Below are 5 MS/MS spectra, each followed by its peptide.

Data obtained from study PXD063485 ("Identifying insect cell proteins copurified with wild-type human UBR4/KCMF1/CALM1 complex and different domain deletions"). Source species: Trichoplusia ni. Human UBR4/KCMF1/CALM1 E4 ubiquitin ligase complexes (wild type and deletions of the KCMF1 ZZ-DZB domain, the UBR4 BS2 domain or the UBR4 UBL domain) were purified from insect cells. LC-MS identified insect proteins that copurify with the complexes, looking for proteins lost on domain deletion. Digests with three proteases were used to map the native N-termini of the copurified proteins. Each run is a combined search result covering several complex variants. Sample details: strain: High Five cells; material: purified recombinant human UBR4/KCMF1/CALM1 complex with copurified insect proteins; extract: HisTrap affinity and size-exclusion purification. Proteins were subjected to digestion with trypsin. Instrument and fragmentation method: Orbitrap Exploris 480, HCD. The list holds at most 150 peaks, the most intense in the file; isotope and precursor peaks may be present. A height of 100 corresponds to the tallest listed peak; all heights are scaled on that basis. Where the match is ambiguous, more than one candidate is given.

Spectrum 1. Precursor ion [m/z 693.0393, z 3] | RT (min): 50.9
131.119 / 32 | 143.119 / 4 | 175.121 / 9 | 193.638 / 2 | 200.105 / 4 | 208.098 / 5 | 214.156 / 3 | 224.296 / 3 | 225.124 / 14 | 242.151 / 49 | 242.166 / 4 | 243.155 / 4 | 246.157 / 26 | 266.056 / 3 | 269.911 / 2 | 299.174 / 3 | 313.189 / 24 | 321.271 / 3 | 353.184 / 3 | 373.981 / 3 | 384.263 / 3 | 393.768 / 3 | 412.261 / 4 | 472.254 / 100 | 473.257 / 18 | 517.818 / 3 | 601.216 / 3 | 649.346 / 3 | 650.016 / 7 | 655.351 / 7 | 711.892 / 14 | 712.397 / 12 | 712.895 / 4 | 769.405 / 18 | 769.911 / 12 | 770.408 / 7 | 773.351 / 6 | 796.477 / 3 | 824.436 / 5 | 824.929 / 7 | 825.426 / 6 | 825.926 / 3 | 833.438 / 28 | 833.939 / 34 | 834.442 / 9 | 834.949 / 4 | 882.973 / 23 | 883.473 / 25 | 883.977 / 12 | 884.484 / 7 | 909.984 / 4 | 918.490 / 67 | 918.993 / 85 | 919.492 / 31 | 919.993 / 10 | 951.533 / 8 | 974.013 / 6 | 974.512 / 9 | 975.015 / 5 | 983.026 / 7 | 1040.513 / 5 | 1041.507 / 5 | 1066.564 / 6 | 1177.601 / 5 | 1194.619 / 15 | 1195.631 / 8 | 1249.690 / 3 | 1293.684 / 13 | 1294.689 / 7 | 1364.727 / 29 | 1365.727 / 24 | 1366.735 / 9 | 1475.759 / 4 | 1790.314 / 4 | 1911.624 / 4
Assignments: {"472.25": "y4", "918.99": "y17++ isotope", "918.49": "y17++", "242.15": "b2", "833.94": "y15++ isotope", "919.49": "y17++ 2nd isotope", "833.44": "y15++", "246.16": "y2", "883.47": "y16++ isotope", "313.19": "b3", "882.97": "y16++", "473.26": "y4 isotope", "769.41": "y14++", "225.12": "b2-NH3", "711.89": "y13++", "883.98": "y16++ 2nd isotope", "769.91": "y14++ isotope", "712.40": "y13++ isotope", "919.99": "y17++ 3rd isotope", "175.12": "y1", "834.44": "y15++ 2nd isotope", "974.51": "y18-NH3++ isotope", "824.93": "y15-NH3++", "884.48": "y16++ 3rd isotope", "770.41": "y14++ 2nd isotope", "655.35": "b6", "974.01": "y18-NH3++", "825.43": "y15-NH3++ isotope", "773.35": "y7", "1041.51": "y10 isotope", "975.02": "y18-NH3++ 2nd isotope", "1040.51": "y10", "824.44": "y15-H2O++", "243.16": "b2 isotope", "200.11": "QA internal", "712.90": "y13++ 2nd isotope", "909.98": "y17-NH3++", "834.95": "y15++ 3rd isotope", "412.26": "b4", "299.17": "QAV internal", "384.26": "a4", "825.93": "y15-NH3++ 2nd isotope", "214.16": "a2"}
Peptide matches:
1. LQAVQDILRGPLGEDPEAR (prob. 0.99)
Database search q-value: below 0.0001
Stretches of unproven order: L1-Q2, I7-R9, G10-L12, G13-D15, P16-E17

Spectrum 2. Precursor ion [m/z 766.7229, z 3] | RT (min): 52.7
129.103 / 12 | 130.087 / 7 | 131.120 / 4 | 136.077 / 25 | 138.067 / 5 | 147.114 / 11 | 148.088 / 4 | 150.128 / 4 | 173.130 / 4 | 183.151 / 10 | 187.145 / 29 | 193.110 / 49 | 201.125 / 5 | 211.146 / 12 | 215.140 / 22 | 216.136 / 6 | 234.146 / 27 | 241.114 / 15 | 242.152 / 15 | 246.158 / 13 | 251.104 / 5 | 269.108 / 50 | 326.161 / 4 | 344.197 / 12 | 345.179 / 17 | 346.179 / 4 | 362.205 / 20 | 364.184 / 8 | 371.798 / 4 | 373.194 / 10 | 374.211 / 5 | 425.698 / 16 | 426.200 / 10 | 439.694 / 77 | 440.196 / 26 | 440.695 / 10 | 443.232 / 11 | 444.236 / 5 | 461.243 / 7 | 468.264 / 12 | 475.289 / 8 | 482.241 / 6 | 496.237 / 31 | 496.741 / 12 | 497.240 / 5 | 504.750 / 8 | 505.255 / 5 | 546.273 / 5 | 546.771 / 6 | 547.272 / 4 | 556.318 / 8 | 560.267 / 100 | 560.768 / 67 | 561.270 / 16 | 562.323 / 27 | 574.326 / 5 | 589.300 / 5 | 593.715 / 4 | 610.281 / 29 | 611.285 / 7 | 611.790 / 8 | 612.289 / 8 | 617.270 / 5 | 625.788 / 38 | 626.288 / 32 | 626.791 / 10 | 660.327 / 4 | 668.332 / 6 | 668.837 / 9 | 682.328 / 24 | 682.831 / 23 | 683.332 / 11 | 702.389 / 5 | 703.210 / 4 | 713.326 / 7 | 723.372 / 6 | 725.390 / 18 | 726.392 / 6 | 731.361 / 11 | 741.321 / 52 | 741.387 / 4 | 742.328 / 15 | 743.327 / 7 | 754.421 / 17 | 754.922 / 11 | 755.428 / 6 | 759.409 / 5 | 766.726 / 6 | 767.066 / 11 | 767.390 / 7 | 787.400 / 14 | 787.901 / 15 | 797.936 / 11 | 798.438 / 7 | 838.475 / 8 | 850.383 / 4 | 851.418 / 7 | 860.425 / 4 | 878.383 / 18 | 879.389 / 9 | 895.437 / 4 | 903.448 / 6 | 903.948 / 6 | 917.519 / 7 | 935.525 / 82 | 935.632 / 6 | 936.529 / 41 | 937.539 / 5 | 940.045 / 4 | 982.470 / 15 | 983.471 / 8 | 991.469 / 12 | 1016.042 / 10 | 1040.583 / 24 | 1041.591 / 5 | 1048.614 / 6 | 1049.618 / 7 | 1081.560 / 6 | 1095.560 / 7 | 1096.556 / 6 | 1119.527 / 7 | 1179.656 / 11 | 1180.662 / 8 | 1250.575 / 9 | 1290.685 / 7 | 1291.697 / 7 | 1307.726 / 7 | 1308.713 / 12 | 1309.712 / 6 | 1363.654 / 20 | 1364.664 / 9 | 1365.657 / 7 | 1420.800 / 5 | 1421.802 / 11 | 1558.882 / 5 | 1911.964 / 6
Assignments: {"560.27": "b9++", "935.53": "y8", "439.69": "b7++", "560.77": "b9++ isotope", "741.32": "b6", "269.11": "b2", "936.53": "y8 isotope", "625.79": "b10++", "626.29": "b10++ isotope", "496.24": "b4", "610.28": "b5", "234.15": "y2", "562.32": "y5", "440.20": "b7++ isotope", "136.08": "immonium Y", "682.33": "b11++", "682.83": "b11++ isotope", "362.21": "y3", "1363.65": "b11", "725.39": "y6", "878.38": "b7", "345.18": "y3-NH3", "561.27": "b9++ 2nd isotope", "242.15": "IQ internal", "787.90": "b13++ isotope", "241.11": "a2", "742.33": "b6 isotope", "787.40": "b13++", "129.10": "y1-H2O", "211.15": "LP internal", "344.20": "y3-H2O", "468.26": "y8++", "991.47": "b8", "147.11": "y1", "683.33": "b11++ 2nd isotope", "767.07": "parent+++ isotope", "1179.66": "y10", "183.15": "LP-CO internal", "626.79": "b10++ 2nd isotope", "373.19": "IQM internal", "440.70": "b7++ 2nd isotope", "879.39": "b7 isotope", "1364.66": "b11 isotope", "1250.58": "b10", "838.48": "y7", "475.29": "y4", "1180.66": "y10 isotope", "364.18": "b3-H2O", "1307.73": "y11", "1291.70": "y11-NH3 isotope", "1049.62": "y9 isotope", "1290.69": "y11-NH3", "1365.66": "b11 2nd isotope", "611.29": "b5 isotope", "1119.53": "b9", "713.33": "a6", "461.24": "PLYS internal", "130.09": "y1-NH3", "743.33": "b6 2nd isotope", "917.52": "y8-H2O", "1048.61": "y9", "726.39": "y6 isotope", "903.95": "b15-H2O++ isotope", "903.45": "b15-H2O++", "216.14": "y2-H2O", "766.73": "parent+++", "617.27": "b10-NH3++", "702.39": "y12-NH3++", "574.33": "PLYSI internal", "201.13": "SI internal", "251.10": "YS internal", "374.21": "PLY internal", "937.54": "y8 2nd isotope", "497.24": "b4 isotope", "1420.80": "y12", "850.38": "a7", "346.18": "y3-NH3 isotope", "173.13": "SI-CO internal", "860.43": "b14-NH3++"}
Peptide matches:
1. HMLNNMHIQMLPLYSIQSK (prob. 0.99)
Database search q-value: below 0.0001
Stretches of unproven order: H1-M2, L3-N4

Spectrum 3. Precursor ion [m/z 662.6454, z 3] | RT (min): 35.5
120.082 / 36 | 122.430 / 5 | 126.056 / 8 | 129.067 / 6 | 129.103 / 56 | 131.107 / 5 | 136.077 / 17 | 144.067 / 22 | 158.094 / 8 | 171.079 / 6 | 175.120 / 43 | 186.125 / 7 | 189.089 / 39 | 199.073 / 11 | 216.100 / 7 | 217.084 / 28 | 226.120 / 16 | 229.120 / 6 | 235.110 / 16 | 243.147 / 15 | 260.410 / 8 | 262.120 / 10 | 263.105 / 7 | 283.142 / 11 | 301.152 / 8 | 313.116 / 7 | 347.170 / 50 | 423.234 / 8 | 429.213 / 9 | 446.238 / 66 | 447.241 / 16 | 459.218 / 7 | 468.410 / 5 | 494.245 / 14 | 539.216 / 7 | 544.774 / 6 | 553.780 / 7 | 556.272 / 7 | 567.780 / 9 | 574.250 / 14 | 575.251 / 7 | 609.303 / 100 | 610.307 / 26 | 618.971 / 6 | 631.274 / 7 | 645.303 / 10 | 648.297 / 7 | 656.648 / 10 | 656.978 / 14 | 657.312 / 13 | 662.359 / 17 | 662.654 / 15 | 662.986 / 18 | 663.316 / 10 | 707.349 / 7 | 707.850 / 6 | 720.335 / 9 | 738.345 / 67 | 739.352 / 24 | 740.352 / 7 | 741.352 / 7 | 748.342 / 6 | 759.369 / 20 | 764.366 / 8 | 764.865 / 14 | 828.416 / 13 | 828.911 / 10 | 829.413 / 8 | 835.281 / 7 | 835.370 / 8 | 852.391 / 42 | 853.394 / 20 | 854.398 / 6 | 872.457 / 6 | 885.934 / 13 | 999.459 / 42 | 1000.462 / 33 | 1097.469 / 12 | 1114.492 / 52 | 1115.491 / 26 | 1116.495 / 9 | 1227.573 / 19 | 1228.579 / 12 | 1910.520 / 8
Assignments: {"609.30": "y5", "738.35": "y6", "446.24": "y4", "1114.49": "y9", "347.17": "y3", "175.12": "y1", "999.46": "y8", "852.39": "y7", "189.09": "a2", "120.08": "immonium F", "1000.46": "y8 isotope", "217.08": "b2", "1115.49": "y9 isotope", "610.31": "y5 isotope", "739.35": "y6 isotope", "853.39": "y7 isotope", "759.37": "b7", "1227.57": "y10", "662.99": "parent+++ isotope", "136.08": "immonium Y", "235.11": "DF-CO internal", "447.24": "y4 isotope", "243.15": "NK internal", "662.65": "parent+++", "574.25": "b5", "764.87": "y13++ isotope", "494.25": "b9++", "656.98": "parent-NH3+++", "657.31": "parent-NH3+++ isotope", "828.42": "y14++", "1097.47": "y9-NH3", "1228.58": "y10 isotope", "199.07": "b2-H2O", "663.32": "parent+++ 2nd isotope", "656.65": "parent-H2O+++", "828.91": "y14++ isotope", "262.12": "FN internal", "429.21": "y4-NH3", "720.34": "y6-H2O", "567.78": "b10++", "1116.50": "y9 2nd isotope", "301.15": "KDG internal", "158.09": "y1-NH3", "764.37": "y13++", "829.41": "y14++ 2nd isotope", "835.37": "y7-NH3", "263.11": "DF internal", "741.35": "b7-H2O", "631.27": "b6", "575.25": "b5 isotope", "740.35": "y6 2nd isotope", "216.10": "TN internal", "313.12": "b3-H2O", "186.13": "GK internal", "872.46": "b8", "854.40": "y7 2nd isotope", "229.12": "ID internal"}
Peptide matches:
1. DTNKDGKIDFNEYVGDR (prob. 0.99)
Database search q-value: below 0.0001
Stretches of unproven order: D1-T2, G15-D16

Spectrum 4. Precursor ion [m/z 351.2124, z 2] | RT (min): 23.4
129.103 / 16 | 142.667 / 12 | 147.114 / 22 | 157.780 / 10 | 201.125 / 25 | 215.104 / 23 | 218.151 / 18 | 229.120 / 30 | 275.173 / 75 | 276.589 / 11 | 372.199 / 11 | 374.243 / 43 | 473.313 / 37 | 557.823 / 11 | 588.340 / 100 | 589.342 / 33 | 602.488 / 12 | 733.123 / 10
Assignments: {"588.34": "y6", "275.17": "y3", "374.24": "y4", "473.31": "y5", "589.34": "y6 isotope", "229.12": "b2", "201.13": "a2", "215.10": "DV internal", "147.11": "y1", "218.15": "y2", "129.10": "y1-H2O"}
Peptide matches:
1. IDVVGAK (prob. 0.90)
2. LDVGLGK (prob. 0.10)
The evidence is split between these peptides.
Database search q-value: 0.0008
Stretches of unproven order: none

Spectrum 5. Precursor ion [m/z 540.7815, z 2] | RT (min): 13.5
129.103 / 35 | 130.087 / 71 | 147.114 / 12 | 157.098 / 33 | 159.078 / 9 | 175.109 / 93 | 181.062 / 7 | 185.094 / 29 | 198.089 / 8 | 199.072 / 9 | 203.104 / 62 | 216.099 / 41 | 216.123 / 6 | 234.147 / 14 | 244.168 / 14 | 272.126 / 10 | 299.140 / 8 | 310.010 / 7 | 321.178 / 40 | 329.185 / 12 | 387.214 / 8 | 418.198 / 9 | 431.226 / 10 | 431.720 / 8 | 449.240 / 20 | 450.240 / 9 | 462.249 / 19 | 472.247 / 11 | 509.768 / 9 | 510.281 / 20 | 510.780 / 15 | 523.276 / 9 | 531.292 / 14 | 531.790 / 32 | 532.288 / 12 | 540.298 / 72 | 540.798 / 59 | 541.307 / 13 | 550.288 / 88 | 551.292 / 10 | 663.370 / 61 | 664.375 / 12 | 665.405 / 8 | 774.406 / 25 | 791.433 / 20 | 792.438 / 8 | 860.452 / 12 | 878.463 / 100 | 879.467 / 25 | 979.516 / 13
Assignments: {"878.46": "y8", "175.11": "a2", "550.29": "y5", "130.09": "y1-NH3", "203.10": "b2", "663.37": "y6", "216.10": "SQ internal", "321.18": "y3", "129.10": "y1-H2O", "185.09": "b2-H2O", "774.41": "y7-NH3", "879.47": "y8 isotope", "791.43": "y7", "449.24": "y4", "234.15": "y2", "979.52": "y9", "860.45": "y8-H2O", "147.11": "y1", "329.19": "SQI internal", "664.38": "y6 isotope", "551.29": "y5 isotope", "272.13": "b3-H2O", "431.23": "y4-H2O", "450.24": "y4 isotope", "418.20": "b4", "387.21": "y7-H2O++", "792.44": "y7 isotope", "198.09": "SQ-H2O internal"}
Peptide matches:
1. TTSQITQSSK (prob. 0.99)
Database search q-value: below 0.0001
Stretches of unproven order: none